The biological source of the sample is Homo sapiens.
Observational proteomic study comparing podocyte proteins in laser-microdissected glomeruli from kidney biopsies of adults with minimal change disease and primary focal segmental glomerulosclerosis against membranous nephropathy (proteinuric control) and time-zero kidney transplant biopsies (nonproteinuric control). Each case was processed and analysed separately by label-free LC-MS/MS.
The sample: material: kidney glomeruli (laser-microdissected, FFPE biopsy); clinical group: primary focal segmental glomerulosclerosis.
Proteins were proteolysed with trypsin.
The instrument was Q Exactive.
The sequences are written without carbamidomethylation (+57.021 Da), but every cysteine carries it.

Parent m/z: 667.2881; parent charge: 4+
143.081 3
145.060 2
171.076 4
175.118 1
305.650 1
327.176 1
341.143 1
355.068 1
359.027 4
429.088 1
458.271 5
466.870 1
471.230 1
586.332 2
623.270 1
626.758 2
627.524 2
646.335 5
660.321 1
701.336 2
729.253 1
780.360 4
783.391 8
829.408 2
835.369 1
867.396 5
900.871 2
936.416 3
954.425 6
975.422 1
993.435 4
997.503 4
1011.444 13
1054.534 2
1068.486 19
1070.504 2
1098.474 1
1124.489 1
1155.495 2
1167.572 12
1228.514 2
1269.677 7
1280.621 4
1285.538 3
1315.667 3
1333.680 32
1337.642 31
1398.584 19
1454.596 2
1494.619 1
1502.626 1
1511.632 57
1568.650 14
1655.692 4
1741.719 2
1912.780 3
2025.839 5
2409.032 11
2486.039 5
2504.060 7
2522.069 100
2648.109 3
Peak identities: none made
Sequence: not identified
Precursor neutral mass: 2665.123 Da